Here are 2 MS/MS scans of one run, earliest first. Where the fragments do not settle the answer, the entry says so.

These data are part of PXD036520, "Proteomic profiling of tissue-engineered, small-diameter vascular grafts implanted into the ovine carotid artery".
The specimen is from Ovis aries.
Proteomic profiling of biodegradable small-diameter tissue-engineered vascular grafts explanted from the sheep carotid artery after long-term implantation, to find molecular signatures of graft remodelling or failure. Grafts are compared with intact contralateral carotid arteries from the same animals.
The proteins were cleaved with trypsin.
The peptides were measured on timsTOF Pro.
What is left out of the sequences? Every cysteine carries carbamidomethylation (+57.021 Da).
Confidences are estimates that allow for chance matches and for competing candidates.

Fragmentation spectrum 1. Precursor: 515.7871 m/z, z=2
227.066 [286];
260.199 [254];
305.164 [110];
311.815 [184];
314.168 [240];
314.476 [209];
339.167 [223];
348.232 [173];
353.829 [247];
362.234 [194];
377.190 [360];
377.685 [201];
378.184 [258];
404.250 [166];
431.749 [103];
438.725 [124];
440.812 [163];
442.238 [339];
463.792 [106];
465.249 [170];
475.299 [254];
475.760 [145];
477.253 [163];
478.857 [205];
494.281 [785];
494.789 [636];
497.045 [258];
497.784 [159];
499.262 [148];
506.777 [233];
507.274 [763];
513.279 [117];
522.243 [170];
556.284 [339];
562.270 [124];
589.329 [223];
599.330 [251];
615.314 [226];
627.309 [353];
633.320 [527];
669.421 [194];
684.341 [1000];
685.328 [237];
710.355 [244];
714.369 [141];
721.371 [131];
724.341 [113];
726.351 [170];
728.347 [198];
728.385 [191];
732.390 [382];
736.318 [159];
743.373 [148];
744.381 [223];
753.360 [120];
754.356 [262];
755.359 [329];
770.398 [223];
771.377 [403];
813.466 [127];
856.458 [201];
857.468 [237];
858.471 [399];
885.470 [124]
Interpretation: (carb)-RLENAGSLK
Assignment confidence: 60%
Lower-ranked matches: anything else, 40%
Neutral mass: 1029.560 Da
What each peak is: y2 at 260.199 | b5-18^2 at 305.164 | b5^2 at 314.168 | b7-18^2 at 377.190 | y4 at 404.250 | b3 at 442.238 | p-18^2 at 506.777 | p-17^2 at 507.274 | b4 at 556.284 | y6 at 589.329 | b5 at 627.309 | b6 at 684.341 | a7 at 743.373 | b7-18 at 753.360 | b7-17 at 754.356 | b7 at 771.377

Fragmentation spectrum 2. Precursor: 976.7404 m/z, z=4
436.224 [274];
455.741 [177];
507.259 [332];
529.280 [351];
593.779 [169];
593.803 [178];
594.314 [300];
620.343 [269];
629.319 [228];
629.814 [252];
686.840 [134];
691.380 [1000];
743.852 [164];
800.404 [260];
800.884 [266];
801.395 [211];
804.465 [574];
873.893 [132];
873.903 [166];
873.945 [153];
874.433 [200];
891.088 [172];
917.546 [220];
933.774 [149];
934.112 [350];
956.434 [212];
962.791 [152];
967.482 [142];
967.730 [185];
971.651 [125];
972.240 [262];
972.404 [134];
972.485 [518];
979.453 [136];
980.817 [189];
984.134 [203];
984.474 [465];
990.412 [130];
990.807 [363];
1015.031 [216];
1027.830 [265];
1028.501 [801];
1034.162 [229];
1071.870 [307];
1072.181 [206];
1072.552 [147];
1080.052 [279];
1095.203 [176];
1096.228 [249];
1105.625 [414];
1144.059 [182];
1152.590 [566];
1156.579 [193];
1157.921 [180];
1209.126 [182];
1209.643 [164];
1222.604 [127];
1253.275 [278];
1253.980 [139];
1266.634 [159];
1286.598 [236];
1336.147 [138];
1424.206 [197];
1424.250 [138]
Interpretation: YGVKPHDIFEANDLFENTNHTQVQSTLLALASMAK isolated at M+1
Assignment confidence: 55%
Lower-ranked matches: YGVKPHDIFEAN(deam)DLFENTNHTQVQSTLLALASMAK, 15%; YGVKPHDIFEANDLFENTN(deam)HTQVQSTLLALASMAK, 5%; YGVKPHDIFEANDLFEN(deam)TNHTQVQSTLLALASMAK, 5%; anything else, 20%
Neutral mass: 3902.932 Da (M+1 peak)
What each peak is (first sequence): y4 at 436.224 | b8^2 at 455.741 | y5 at 507.259 | b9^2 at 529.280 | b10^2 at 593.803 | y6 at 620.343 | b11^2 at 629.319 | y7 at 691.380 | b13^2 at 743.852 | b14^2 at 800.404 | y8 at 804.465 | y9 at 917.546 | p-17^4 at 972.240 | p-17^4 13C at 972.485 | b29^3 at 1095.203 | y11 at 1105.625 | y21-17^2 at 1144.059 | y21^2 at 1152.590 | b31^3 at 1156.579 | y22^2 at 1209.126 | y23^2 at 1266.634